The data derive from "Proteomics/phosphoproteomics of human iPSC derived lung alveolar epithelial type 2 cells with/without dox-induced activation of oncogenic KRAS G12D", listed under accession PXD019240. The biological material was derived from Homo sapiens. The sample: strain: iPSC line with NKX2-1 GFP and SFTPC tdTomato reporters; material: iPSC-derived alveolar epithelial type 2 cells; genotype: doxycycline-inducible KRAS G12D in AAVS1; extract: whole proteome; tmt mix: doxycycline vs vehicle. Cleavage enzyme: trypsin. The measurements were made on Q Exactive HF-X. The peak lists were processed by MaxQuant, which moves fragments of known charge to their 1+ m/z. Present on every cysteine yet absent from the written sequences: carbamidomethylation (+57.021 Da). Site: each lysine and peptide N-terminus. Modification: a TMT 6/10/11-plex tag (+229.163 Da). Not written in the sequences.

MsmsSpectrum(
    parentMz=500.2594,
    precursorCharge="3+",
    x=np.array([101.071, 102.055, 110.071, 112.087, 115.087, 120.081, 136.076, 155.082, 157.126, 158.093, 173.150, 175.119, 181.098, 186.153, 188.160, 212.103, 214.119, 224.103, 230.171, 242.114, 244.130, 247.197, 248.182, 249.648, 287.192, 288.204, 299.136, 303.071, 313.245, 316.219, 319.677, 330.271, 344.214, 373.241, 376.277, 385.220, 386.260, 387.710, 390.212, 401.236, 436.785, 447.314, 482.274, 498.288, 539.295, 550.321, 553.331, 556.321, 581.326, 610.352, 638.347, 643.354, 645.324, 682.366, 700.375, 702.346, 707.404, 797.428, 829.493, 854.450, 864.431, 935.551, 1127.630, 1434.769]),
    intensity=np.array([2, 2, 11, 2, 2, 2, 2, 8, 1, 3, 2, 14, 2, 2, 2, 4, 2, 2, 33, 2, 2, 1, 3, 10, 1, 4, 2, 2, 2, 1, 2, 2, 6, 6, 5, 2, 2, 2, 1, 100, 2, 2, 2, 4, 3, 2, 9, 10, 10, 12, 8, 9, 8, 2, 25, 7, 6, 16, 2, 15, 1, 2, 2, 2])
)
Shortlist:
#1 GGGPM(ox)GPGSGPNLR (0.99)
Elemental formula: C59[13C]4H104N19[15N]O20S; Calculated mass: 1497.7561 Da; Bond coverage: 11 of 13; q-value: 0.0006; Neutral mass: 1497.756 Da
Explained peaks: 112.087 [imm. R-17], 155.082 [internal GP], 158.093 [y1-17], 175.119 [y1], 212.103 [internal PN], 224.103 [internal PGS-18], 230.171 [whole tag], 242.114 [internal PGS], 287.192 [b1], 288.204 [y2], 299.136 [internal GPGS], 316.219 [a2], 344.214 [b2], 373.241 [a3], 385.220 [y3-17], 390.212 [y8-18(2+)], 401.236 [b3], 482.274 [y4-17], 498.288 [b4], 539.295 [y5-17], 556.321 [y5], 581.326 [b5-64], 638.347 [b6-64], 643.354 [y6], 645.324 [b5], 682.366 [y7-18], 700.375 [y7], 702.346 [b6], 797.428 [y8], 854.450 [y9]